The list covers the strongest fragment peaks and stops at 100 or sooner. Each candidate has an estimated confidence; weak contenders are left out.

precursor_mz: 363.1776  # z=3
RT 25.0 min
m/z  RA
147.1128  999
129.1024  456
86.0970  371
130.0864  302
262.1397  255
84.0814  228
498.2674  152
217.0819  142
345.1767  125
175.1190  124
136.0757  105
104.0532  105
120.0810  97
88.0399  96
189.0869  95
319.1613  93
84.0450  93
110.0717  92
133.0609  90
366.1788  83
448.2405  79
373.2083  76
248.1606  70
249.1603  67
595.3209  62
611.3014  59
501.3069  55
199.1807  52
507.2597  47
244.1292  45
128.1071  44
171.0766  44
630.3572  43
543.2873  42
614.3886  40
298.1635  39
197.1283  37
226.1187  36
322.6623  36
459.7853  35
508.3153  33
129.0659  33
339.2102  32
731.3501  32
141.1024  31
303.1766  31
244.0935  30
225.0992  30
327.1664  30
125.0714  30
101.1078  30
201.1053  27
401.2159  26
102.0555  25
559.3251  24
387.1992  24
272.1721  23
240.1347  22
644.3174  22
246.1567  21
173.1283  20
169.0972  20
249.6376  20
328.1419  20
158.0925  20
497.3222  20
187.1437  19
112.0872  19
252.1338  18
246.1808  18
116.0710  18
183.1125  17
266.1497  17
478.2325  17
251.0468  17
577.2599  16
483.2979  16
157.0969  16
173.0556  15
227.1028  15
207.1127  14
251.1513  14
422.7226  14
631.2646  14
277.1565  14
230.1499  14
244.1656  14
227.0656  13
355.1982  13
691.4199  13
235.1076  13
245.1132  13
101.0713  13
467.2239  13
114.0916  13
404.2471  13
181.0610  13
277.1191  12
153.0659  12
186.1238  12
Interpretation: DQISHC[+57.0215]TVK - 0.99
PTMs: carbamidomethylation on C6
Elemental formula: C44H74N14O16S
Share of listed intensity explained: 48%
Bonds covered: 6 of 8
From protein: E3 ubiquitin-protein ligase TRIM9 (Trim9, Q8C7M3)
Location: 351-359
Residues the ladder does not order: D1-Q2, C6-T7
Fragment assignments: immonium Q-NH3 84.0450, immonium K-NH3 84.0814, immonium L/I 86.0970, a1 88.0399, immonium Q 101.0713, immonium K 101.1078, immonium H 110.0717, y1-H2O 129.1024, y1-NH3 130.0864, y1 147.1128, b2-NH3 227.0656, b2 244.0935, y2 246.1808, y5++ 322.6623, y6++ 366.1788, y7++ 422.7226, y8-NH3++ 478.2325, y4 507.2597, y5 644.3174, y6 731.3501

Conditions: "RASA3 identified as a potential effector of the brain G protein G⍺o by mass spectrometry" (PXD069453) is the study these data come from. The biological material was derived from Mus musculus. Sample details: material: whole brain lysate immunoprecipitate; treatment: anti-Gαo IP, GDP; dose: 100 µM nucleotide; extract: gel plug in-gel tryptic digest. Peptides were generated by digestion with trypsin. MS/MS acquired on Q Exactive Plus.